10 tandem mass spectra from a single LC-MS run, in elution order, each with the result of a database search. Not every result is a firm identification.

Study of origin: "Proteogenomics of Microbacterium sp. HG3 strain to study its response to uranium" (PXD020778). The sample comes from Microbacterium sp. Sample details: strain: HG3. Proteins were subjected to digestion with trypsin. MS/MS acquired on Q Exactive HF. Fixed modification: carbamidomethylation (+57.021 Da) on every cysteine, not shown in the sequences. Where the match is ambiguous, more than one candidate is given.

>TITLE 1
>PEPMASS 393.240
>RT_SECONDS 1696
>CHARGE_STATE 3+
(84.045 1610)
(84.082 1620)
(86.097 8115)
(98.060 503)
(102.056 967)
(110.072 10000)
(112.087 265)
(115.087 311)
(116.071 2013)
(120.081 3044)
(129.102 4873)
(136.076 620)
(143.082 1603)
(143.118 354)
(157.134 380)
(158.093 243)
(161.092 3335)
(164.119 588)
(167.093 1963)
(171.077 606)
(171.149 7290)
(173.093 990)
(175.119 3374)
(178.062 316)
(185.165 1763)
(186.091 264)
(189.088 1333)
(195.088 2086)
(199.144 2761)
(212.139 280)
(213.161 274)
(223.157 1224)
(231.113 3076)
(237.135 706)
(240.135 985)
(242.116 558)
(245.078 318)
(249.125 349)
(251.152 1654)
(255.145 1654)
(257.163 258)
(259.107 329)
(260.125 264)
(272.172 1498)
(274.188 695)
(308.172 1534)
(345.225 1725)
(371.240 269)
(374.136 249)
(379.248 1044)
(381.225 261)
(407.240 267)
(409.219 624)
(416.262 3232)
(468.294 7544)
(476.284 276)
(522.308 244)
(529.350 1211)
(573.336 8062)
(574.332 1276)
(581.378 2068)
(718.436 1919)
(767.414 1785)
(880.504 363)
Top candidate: VVVLGHPTLSR
Reliability: moderate, 80%
Lower-ranked matches: none of these (very weak, 20%)
Peak annotations:
110.072: imm(H)
86.097: imm(L/I)
573.336: y5
171.149: a2
175.119: y1
199.144: b2
767.414: y7
308.172: internal LGH
880.504: y8
476.284: y4
407.240: internal VLGH
112.087: imm(R-NH3)
158.093: y1-NH3
Probably co-isolated: TSTAVHLPVPR (3+), giving b2 189.088, y2 272.172, y3 371.240, y4 468.294, y5 581.378, y6 718.436

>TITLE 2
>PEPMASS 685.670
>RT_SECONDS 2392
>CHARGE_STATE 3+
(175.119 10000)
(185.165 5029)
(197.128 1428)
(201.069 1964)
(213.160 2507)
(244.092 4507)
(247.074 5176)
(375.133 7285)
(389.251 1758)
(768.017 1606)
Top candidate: MDQLDEHLAEQRAETLR
Reliability: strong, 85%
Lower-ranked matches: none of these (very weak, 15%)
Chemical formula: C84H139N27O31S
Protein: GTPase Der (der, A0A4Y4BCM1)
Protein positions: 17-33
Peak annotations:
175.119: y1
375.133: b3
247.074: b2
244.092: internal DQ
389.251: y3

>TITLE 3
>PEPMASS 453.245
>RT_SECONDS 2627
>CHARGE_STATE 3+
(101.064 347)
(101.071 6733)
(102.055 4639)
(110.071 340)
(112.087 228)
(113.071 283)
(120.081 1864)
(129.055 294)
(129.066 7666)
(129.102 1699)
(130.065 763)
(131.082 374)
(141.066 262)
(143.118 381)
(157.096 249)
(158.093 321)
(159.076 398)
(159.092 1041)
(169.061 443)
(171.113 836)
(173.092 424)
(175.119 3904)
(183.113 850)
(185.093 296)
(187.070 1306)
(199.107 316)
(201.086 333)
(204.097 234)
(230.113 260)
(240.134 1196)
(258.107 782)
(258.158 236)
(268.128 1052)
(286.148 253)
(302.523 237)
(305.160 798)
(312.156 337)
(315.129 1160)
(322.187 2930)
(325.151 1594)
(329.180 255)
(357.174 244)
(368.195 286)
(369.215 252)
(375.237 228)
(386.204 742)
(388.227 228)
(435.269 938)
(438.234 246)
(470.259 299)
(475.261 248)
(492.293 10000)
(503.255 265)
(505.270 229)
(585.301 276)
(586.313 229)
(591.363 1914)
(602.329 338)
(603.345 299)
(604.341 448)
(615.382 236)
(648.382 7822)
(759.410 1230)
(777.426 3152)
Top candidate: no confident match

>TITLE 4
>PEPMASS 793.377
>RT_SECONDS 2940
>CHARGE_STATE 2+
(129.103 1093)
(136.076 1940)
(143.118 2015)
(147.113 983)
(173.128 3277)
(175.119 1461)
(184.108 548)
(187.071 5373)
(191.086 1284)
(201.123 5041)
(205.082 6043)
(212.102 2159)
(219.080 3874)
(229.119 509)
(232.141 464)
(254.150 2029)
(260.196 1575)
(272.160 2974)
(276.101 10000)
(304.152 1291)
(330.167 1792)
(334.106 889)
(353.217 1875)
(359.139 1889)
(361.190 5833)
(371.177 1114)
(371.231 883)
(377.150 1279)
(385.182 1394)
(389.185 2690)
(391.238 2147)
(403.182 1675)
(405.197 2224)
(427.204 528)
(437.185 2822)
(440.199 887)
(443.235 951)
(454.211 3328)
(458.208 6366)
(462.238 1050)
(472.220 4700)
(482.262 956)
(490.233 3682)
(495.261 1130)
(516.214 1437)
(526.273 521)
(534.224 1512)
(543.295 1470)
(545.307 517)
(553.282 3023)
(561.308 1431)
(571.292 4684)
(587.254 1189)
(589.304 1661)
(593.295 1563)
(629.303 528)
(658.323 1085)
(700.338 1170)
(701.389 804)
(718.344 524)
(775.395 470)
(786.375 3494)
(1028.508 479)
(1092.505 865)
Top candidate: no peptide assigned

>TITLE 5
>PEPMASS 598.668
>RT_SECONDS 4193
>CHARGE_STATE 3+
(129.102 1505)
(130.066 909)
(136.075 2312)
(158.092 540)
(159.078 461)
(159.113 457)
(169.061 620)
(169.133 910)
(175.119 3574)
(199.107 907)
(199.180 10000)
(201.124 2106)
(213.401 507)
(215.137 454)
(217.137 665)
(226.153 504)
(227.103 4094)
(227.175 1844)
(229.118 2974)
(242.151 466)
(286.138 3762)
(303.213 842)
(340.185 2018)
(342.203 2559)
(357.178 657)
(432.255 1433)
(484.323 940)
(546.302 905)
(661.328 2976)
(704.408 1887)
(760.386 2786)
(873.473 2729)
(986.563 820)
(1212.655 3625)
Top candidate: none found

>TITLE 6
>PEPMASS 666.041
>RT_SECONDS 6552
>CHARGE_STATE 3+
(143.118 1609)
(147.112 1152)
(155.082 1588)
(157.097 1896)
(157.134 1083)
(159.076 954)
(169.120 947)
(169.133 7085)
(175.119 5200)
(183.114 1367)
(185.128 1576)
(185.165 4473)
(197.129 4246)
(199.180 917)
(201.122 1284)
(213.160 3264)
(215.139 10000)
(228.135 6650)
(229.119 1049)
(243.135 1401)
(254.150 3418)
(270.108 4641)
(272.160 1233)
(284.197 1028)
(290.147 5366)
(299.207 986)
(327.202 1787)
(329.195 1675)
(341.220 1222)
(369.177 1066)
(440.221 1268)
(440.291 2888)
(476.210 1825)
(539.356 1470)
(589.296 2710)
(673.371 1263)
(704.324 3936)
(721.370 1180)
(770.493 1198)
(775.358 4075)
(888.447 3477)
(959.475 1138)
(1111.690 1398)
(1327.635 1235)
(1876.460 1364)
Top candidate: no peptide assigned

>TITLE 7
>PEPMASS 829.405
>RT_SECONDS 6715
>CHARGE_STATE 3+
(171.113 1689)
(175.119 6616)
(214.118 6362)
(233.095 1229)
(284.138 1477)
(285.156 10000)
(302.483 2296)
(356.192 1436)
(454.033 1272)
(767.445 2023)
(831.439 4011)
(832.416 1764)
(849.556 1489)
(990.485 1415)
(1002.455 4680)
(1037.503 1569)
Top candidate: VNAAHDAAASM(ox)HVDSNLGRQLHR
Reliability: weak, 55%
Lower-ranked matches: none of these (weak, 45%)
Peak annotations:
285.156: b3
175.119: y1
214.118: b2
171.113: internal LG
356.192: b4

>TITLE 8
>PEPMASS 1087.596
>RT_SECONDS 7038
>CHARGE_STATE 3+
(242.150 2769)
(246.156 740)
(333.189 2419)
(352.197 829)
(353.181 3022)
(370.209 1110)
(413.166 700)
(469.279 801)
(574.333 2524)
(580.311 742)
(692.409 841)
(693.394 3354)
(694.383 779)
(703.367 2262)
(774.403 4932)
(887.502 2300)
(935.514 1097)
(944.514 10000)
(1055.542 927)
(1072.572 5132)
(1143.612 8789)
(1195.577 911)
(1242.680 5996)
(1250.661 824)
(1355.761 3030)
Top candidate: none found
A peptide near this m/z would explain some peaks: QIQLNILEVKNPEADAQLVAQGIAEQLSAR (3+), giving b2 242.150, y2 246.156, y3 333.189, b3 370.209, y5 574.333, y9 944.514, y10 1072.572, y11 1143.612, y12 1242.680, y13 1355.761

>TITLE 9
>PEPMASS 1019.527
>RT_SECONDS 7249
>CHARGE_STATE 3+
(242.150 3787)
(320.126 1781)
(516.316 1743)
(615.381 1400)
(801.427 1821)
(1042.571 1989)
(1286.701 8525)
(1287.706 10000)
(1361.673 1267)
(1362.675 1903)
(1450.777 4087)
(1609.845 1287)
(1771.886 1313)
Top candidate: GYRPVVEIQFDGFVYPAFDQIVAQVAK
Reliability: weak, 60%
Lower-ranked matches: none of these (weak, 40%)
Peak annotations:
1287.706: y12 isotope
1286.701: y12
242.150: internal IQ
1042.571: b9
1362.675: b12 isotope
801.427: b7
320.126: internal FDG
516.316: y5
615.381: y6
1361.673: b12

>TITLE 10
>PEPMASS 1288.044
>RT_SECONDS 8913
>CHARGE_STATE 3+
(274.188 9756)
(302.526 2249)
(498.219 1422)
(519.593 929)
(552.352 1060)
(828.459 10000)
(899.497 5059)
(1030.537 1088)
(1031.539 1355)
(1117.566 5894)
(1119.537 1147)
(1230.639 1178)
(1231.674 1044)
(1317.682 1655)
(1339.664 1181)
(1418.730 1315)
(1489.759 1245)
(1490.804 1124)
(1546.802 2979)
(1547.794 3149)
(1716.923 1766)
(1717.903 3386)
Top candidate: unassigned